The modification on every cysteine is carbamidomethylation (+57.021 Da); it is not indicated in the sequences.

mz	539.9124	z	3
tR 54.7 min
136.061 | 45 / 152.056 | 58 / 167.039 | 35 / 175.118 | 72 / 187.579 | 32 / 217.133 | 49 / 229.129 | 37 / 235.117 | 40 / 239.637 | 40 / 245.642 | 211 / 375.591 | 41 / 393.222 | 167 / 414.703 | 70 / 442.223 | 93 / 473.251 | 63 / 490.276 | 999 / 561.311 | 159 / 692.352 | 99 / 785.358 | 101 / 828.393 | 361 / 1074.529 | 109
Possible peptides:
#1 AS(ph)APHGPLDMAPFAR (strong)
Monoisotopic mass: 1616.7171 Da
Explained intensity: 83%
Backbone bonds with an ion: 6 of 14
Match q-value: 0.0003
Precursor neutral mass: 1616.715 Da
Order taken from the database: A1-H5, G6-D9, F13-A14
Interpreted peaks: 490.28 (y_4) | 828.39 (b_9-H3PO4) | 245.64 (y_4^2) | 393.22 (y_3) | 561.31 (y_5) | 1074.53 (y_10) | 692.35 (y_6) | 175.12 (y_1) | 414.70 (b_9-H3PO4^2) | 473.25 (y_4-NH3) | 235.12 (internal PH) | 229.13 (y_2-NH3)

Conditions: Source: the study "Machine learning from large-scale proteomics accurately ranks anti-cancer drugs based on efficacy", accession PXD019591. The sample is from Homo sapiens. Conditions of this sample: material: cancer cell line. The peptides come from proteins digested with trypsin. For these measurements the instrument was Q Exactive Plus.